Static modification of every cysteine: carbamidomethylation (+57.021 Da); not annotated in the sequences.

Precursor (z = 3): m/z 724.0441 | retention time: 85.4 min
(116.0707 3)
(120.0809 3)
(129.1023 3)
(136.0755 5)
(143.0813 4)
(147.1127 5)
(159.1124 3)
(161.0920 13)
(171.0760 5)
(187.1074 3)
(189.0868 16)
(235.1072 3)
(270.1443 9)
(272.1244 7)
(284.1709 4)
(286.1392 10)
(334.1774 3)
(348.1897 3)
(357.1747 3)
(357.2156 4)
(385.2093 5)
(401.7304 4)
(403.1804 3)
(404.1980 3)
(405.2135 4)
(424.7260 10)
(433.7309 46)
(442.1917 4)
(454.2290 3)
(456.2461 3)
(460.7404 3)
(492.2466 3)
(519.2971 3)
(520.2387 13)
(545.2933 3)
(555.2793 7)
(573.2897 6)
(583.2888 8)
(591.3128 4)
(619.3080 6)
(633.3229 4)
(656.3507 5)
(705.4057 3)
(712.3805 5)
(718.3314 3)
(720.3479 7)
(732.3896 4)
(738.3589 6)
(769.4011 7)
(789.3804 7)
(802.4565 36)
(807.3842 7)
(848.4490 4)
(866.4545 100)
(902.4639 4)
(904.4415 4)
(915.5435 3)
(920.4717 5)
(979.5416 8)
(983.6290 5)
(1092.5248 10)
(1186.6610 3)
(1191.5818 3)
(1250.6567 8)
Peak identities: 129.1023 = y(1)-H2O, 136.0755 = immonium Y, 147.1127 = y(1), 159.1124 = internal-SV-CO, 161.0920 = a(2), 171.0760 = b(2)-H2O, 187.1074 = internal-SV, 189.0868 = b(2), 235.1072 = internal-YA, 270.1443 = b(3)-H2O, 272.1244 = internal-VDG, 284.1709 = y(2), 286.1392 = internal-DGI, 334.1774 = internal-GIY, 348.1897 = internal-IYA, 357.1747 = internal-AIGD, 385.2093 = y(7)(2+), 401.7304 = y(8)-CH4SO(2+), 403.1804 = b(4), 405.2135 = internal-GIYA, 433.7309 = y(8)(2+), 442.1917 = b(5)-H2O, 545.2933 = a(6), 555.2793 = b(6)-H2O, 573.2897 = b(6), 583.2888 = internal-PGPM[+15.9949]LA, 705.4057 = y(7)-CH4SO, 712.3805 = y(6), 769.4011 = y(7), 789.3804 = b(8)-H2O, 802.4565 = y(8)-CH4SO, 807.3842 = b(8), 866.4545 = y(8), 902.4639 = b(9)-H2O, 915.5435 = y(9)-CH4SO, 920.4717 = b(9), 979.5416 = y(9), 1092.5248 = b(11), 1186.6610 = y(12)-CH4SO, 1191.5818 = b(12), 1250.6567 = y(12)
Best hit: TSVDGIYAIGDVIPGPM[+15.9949]LAHK, probability 0.99
PTMs: oxidation on M17
Elemental formula: C97H156N24O30S
Precursor error: -1.6 ppm
Backbone bonds with an ion: 12 of 20
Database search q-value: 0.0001
Protein match: Dihydrolipoyl dehydrogenase (AXG93_2015s1160, A0A176W2X0)
Location: 356-376
Species: Marchantia polymorpha
Precursor neutral mass: 2169.110 Da
Residues the ladder does not order: T1-S2, V3-D4, G5-I6, Y7-A8, G10-D11, P16-A19

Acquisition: Species: Marchantia polymorpha. Recorded for this sample: run type: fraction series; material: thallus with rhizoids; pooled conditions: Tak-1, Tak-2, Mpfer-1, Mpmri-1; extract: strong cation exchange fractionation; fraction: SCX fraction 5. Proteins were subjected to digestion with trypsin. Acquisition: HCD on Q Exactive Plus.